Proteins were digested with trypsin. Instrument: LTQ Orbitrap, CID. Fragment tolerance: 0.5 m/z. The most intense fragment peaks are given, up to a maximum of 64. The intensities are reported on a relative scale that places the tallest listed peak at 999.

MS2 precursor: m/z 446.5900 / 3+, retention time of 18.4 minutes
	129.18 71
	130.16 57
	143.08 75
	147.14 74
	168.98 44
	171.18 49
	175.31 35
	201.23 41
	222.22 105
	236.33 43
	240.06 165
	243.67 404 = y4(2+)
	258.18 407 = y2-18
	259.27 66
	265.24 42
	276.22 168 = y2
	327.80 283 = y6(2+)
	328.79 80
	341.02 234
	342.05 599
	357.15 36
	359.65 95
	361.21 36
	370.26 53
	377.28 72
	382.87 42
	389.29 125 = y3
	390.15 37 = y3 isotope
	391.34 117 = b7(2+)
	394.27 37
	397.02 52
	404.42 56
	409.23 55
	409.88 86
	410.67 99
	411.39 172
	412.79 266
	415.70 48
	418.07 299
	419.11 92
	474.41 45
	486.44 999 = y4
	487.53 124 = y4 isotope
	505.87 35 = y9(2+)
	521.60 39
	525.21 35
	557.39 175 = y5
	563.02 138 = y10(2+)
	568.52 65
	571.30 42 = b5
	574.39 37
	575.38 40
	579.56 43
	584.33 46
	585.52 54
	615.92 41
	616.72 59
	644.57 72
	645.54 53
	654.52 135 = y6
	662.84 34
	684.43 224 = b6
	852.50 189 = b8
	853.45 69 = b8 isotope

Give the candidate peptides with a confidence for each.
VNNKDLPAPITR
Confidence: high, 99%
Alternatives: none

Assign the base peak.
m/z 486.44: y4, the last 4 residues (PITR), charge 1+.

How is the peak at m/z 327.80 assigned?
The peak at m/z 327.80 is assigned to y6(2+), which represents the last 6 residues (PAPITR), charge 2+.

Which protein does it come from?
Ig-like domain-containing protein (A0A8D0N658, Sus scrofa), residues 495 to 506 (not unique: other genes encoding it, 19).